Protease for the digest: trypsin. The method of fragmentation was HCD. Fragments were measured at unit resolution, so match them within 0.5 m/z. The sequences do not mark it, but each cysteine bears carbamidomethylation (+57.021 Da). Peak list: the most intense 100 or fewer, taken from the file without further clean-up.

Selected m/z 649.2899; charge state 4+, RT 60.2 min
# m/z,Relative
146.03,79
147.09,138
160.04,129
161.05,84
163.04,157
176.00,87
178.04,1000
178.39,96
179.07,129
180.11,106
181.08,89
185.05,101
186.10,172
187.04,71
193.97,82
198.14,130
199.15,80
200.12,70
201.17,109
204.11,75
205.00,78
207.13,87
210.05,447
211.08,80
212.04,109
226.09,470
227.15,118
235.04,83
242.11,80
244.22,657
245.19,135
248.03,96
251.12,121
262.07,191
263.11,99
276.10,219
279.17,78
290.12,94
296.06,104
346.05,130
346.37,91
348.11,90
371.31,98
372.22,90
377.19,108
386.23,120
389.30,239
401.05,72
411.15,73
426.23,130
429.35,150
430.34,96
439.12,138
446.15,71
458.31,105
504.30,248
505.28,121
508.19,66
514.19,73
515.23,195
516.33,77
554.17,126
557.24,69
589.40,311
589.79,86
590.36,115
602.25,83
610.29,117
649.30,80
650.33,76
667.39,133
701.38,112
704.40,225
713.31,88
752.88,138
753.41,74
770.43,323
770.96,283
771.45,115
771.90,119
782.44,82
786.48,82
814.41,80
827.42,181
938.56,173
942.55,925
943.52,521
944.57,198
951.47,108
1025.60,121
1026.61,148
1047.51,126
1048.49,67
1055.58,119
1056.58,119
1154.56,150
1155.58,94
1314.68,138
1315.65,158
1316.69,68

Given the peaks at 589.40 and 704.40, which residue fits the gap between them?
Difference 115.00, in line with aspartate (D) (residue mass 115.03).

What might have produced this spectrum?
* KLFDYCDIPQCESSFDCGKPK 99%

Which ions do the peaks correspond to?
147.09 y1, 226.09 y2-H2O, 244.22 y2, 371.31 b3-H2O, 389.30 b3, 426.23 y7++, 429.35 y4, 504.30 b4, 514.19 y13+++, 589.40 y5, 667.39 b5, 704.40 y6, 770.43 y13++, 827.42 b6, 938.56 y8, 942.55 b7, 943.52 b7 iso1, 1025.60 y9, 1055.58 b8, 1154.56 y10, 1155.58 y10 iso1, 1314.68 y11

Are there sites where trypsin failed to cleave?
Count: 1. Location: after K1.

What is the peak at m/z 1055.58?
m/z 1055.58 is identified as b8, representing the first 8 residues (KLFDYCDI), charge 1+.

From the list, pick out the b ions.
b3, b4, b5, b6, b7 and b8.